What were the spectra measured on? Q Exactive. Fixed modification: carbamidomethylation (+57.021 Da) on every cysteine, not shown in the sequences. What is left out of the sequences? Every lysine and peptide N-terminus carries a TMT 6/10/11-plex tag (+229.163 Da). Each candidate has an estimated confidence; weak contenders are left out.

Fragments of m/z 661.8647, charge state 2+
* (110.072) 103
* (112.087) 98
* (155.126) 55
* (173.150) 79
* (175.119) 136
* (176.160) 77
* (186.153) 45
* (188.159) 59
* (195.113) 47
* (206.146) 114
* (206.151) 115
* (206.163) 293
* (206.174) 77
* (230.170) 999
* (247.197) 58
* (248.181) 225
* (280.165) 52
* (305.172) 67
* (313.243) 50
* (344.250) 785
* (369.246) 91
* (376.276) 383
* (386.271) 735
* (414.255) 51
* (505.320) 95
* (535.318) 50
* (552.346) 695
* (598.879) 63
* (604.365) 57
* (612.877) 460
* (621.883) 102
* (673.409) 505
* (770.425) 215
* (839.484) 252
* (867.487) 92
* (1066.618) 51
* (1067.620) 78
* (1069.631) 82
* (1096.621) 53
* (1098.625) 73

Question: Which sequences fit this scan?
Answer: RPS(ph)PAEK
Certainty: secure

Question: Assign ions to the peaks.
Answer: [(112.087, "immonium R-NH3"), (230.170, "cleaved tag"), (376.276, "y1"), (386.271, "b1"), (505.320, "y2"), (552.346, "b3-H3PO4"), (612.877, "prec-H3PO4^2+"), (673.409, "y4"), (839.484, "y6-H3PO4")]

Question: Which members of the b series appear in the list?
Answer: b1.

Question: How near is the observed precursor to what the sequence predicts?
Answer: Error -0.9 ppm vs. calculated m/z 661.8653.